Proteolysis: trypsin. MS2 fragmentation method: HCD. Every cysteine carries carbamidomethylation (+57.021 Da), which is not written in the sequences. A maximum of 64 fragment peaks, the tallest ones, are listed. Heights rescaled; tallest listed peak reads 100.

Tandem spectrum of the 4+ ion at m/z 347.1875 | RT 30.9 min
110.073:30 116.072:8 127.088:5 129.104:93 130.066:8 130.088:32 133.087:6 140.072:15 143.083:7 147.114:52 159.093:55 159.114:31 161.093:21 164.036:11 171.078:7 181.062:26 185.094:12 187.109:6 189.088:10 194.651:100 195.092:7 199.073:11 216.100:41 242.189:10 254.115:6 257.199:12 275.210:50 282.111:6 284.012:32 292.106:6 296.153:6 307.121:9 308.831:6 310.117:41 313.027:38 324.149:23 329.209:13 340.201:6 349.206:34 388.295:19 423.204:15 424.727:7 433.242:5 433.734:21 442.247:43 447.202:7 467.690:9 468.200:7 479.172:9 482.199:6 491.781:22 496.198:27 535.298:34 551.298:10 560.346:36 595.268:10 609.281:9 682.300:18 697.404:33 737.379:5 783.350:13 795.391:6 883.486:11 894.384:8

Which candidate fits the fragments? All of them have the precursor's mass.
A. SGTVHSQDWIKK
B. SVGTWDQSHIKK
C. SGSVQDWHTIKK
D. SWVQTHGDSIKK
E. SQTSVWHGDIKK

The peptide is SQTSVWHGDIKK (E). Matched ions (b and y): 4 for A, 5 for B, 4 for C, 5 for D and 12 for E.

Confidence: 99%
Peaks accounted for: 110.073 imm. H; 129.104 y(1)-H2O; 130.088 y(1)-NH3; 147.114 y(1); 159.093 imm. W; 159.114 internal-SV-CO; 161.093 internal-TS-CO; 171.078 internal-TS-H2O; 187.109 internal-SV; 189.088 internal-TS; 194.651 y(3)^2+; 199.073 b(2)-NH3; 216.100 b(2); 242.189 internal-IK; 257.199 y(2)-H2O; 275.210 y(2); 296.153 internal-WH-CO; 310.117 internal-HGD; 324.149 internal-WH; 340.201 y(6)-H2O^2+; 349.206 y(6)^2+; 388.295 y(3); 423.204 internal-HGDI; 433.242 y(7)-H2O^2+; 433.734 y(7)-NH3^2+; 442.247 y(7)^2+; 491.781 y(8)^2+; 496.198 internal-WHGD; 535.298 y(9)^2+; 560.346 y(5); 697.404 y(6); 883.486 y(7)